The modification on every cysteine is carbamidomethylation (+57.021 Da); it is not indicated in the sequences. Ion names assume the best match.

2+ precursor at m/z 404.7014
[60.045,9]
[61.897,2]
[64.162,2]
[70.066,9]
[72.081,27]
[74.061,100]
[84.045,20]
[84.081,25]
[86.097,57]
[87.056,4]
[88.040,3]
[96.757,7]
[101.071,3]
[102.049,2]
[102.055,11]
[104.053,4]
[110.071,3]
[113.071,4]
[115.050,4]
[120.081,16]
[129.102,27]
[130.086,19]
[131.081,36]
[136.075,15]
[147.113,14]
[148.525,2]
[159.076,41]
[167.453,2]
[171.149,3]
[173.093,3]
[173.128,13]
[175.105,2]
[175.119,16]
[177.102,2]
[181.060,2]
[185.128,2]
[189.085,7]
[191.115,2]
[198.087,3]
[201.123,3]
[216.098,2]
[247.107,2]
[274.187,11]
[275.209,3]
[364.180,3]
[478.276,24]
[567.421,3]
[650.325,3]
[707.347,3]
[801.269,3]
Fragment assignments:
175.119 → y1
274.187 → y2
478.276 → y4
650.325 → y6
707.347 → y7
159.076 → b2
216.098 → b3
198.087 → b3-H2O
74.061 → a1
131.081 → a2
87.056 → internal GG-CO
115.050 → internal GG
72.081 → V immonium
88.040 → D immonium
120.081 → F immonium
Candidates: {"TGGDGFVR": "99%"}
Modified residues: none | Molecular formula: C34H53N11O12 | Theoretical neutral mass: 807.3875 Da | Bond coverage: 6 of 7 | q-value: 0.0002 | From protein: Tr-type G domain-containing protein (TRIADDRAFT_37398, B3RSP1) | Protein positions: 250-257

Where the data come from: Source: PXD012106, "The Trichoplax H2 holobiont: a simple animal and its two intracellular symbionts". The sample was taken from Trichoplax sp. H2. Experimental condition: material: whole animals. Peptides were produced with trypsin as the protease. Setup: Q Exactive, HCD.